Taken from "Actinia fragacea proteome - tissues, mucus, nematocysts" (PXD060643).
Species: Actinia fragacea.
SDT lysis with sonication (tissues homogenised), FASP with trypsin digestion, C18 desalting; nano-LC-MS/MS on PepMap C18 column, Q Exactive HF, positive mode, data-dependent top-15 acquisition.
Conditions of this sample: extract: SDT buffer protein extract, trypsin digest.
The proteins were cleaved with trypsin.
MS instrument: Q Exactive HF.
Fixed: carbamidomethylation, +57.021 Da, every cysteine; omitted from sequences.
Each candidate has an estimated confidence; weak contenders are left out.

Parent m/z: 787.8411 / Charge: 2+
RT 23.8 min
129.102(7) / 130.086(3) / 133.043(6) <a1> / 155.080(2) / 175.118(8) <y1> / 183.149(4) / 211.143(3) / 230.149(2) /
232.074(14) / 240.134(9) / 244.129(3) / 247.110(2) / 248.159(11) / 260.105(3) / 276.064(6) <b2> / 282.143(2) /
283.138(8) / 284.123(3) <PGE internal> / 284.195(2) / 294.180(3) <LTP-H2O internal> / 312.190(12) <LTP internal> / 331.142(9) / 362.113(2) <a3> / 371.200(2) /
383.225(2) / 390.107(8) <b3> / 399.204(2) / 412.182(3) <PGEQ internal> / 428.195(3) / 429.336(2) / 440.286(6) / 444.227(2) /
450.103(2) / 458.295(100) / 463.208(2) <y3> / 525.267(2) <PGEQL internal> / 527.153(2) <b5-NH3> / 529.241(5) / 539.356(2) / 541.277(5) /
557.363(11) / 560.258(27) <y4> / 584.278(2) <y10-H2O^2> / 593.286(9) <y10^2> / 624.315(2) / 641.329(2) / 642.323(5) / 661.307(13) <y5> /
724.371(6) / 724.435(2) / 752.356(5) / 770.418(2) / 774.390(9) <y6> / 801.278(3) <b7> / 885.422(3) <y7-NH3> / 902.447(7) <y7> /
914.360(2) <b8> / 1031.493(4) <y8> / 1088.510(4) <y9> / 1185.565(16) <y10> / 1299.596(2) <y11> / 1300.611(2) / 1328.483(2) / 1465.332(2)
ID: CDNPGEQLTPCQR
How sure: firm, 99%
Next best: none in contention
Chemical formula: C61H99N21O24S2; Calculated monoisotopic mass: 1573.6613 Da; Mass error: +4.0 ppm; Source protein: Uncharacterized protein LOC116307005 (LOC116307005, A0A6P8J4T9); Residues: 2705-2717; Neutral mass: 1573.668 Da